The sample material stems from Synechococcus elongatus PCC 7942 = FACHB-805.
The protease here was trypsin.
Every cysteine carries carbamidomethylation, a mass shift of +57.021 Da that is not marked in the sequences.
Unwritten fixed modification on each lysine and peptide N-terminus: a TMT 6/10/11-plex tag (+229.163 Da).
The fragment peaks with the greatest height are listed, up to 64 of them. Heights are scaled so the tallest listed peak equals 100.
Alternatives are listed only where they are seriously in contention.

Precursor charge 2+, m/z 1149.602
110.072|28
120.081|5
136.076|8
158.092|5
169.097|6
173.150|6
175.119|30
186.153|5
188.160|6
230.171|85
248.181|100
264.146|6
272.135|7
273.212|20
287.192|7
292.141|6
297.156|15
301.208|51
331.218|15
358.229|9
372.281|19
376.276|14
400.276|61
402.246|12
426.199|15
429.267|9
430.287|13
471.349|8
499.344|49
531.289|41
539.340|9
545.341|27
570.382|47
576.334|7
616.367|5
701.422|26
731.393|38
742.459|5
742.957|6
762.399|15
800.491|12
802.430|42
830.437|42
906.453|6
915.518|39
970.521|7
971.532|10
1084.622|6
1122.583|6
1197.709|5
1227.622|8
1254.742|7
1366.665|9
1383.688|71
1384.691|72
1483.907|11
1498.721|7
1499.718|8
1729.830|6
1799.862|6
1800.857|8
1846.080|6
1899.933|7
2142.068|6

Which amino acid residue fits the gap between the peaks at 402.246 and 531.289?
Measured gap 129.043 versus residue mass 129.043: a match to glutamate (E).

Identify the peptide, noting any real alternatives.
AVVAMVDPNNLDALDELNR, 99%

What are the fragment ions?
{"y1-NH3+": 158.092, "y1+": 175.119, "whole tag": 230.171, "y2-NH3+": 272.135, "a1+": 273.212, "b1+": 301.208, "a2+": 372.281, "b2+": 400.276, "y3+": 402.246, "internal-VDPN": 426.199, "a3+": 471.349, "b3+": 499.344, "y4+": 531.289, "b4+": 570.382, "b5+": 701.422, "b6+": 800.491, "y7+": 830.437, "b7+": 915.518, "y12-NH3+": 1366.665, "y12+": 1383.688, "y12+ 13C": 1384.691, "y13+": 1498.721, "y13+ 13C": 1499.718, "y16+": 1799.862, "y16+ 13C": 1800.857}

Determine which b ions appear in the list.
b1, b2, b3, b4, b5, b6 and b7.